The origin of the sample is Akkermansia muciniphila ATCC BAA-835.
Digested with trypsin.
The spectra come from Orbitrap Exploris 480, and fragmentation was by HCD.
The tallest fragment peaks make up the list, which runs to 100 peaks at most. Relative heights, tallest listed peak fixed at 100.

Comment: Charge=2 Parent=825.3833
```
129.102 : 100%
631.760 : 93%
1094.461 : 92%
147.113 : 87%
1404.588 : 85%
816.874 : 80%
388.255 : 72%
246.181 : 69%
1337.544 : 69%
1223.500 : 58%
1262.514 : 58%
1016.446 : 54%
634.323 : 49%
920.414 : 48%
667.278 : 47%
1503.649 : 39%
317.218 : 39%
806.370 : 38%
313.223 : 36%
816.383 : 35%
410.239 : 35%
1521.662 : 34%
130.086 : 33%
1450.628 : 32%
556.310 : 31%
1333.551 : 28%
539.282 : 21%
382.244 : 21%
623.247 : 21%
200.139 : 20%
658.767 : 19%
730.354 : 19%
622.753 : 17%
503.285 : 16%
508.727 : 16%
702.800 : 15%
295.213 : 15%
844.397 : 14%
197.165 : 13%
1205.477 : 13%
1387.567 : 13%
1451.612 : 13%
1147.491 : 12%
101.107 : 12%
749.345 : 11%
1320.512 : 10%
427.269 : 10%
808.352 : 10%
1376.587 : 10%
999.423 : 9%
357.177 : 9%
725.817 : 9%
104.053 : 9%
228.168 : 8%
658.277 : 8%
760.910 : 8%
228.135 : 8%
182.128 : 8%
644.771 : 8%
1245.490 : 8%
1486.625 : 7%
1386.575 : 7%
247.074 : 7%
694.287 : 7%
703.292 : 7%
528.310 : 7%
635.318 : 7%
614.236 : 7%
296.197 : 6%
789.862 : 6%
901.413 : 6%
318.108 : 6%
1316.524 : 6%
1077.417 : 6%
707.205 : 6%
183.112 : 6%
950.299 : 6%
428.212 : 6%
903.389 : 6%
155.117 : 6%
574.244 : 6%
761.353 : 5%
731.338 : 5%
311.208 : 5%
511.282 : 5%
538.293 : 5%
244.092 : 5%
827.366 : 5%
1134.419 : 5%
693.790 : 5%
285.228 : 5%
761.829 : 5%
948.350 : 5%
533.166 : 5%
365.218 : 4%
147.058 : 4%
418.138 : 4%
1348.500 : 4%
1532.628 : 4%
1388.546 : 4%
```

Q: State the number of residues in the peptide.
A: It has 15 residues.

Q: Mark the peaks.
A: 101.11 [a1] | 104.05 [imm. M] | 129.10 [y1-H2O] | 130.09 [y1-NH3] | 147.11 [y1] | 182.13 [b2-H2O] | 183.11 [b2-NH3] | 200.14 [b2] | 228.14 [int(LN)] | 244.09 [int(NE)] | 246.18 [y2] | 247.07 [int(DM)] | 285.23 [a3] | 295.21 [b3-H2O] | 296.20 [b3-NH3] | 313.22 [b3] | 317.22 [y3] | 357.18 [int(LNE)] | 388.26 [y4] | 410.24 [b4-NH3] | 418.14 [int(NEC[Propionamide])] | 427.27 [b4] | 428.21 [int(ALNE)] | 503.29 [y5] | 508.73 [b9++] | 528.31 [a5] | 538.29 [b5-H2O] | 539.28 [b5-NH3] | 556.31 [b5] | 574.24 [b10++] | 622.75 [b11-H2O++] | 623.25 [b11-NH3++] | 631.76 [b11++] | 634.32 [y6] | 658.28 [b12-H2O++] | 658.77 [b12-NH3++] | 667.28 [b12++] | 693.79 [b13-H2O++] | 694.29 [b13-NH3++] | 702.80 [b13++] | 725.82 [y13++] | 730.35 [b6] | 731.34 [y7-H2O] | 749.35 [y7] | 806.37 [y8] | 816.38 [p-H2O++] | 816.87 [p-NH3++] | 827.37 [b7-NH3] | 844.40 [b7] | 901.41 [b8] | 903.39 [y9-NH3] | 920.41 [y9] | 999.42 [b9-NH3] | 1016.45 [b9] | 1094.46 [y10] | 1147.49 [b10] | 1223.50 [y11] | 1245.49 [b11-NH3] | 1262.51 [b11] | 1316.52 [b12-NH3] | 1320.51 [y12-NH3] | 1333.55 [b12] | 1337.54 [y12] | 1376.59 [a13] | 1386.58 [b13-H2O] | 1387.57 [b13-NH3] | 1404.59 [b13] | 1450.63 [y13] | 1486.63 [b14-NH3] | 1503.65 [b14] | 1521.66 [y14]

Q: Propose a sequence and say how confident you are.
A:
* KALNEC[Propionamide]NGDMDAAVK (90%)

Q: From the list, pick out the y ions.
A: y1, y2, y3, y4, y5, y6, y7, y8, y9, y10, y11, y12, y13 and y14.

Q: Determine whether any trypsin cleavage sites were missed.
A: Total missed: 1 (after K1).

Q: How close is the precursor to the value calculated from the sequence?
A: The deviation from the calculated m/z of 825.3847 is -1.7 ppm.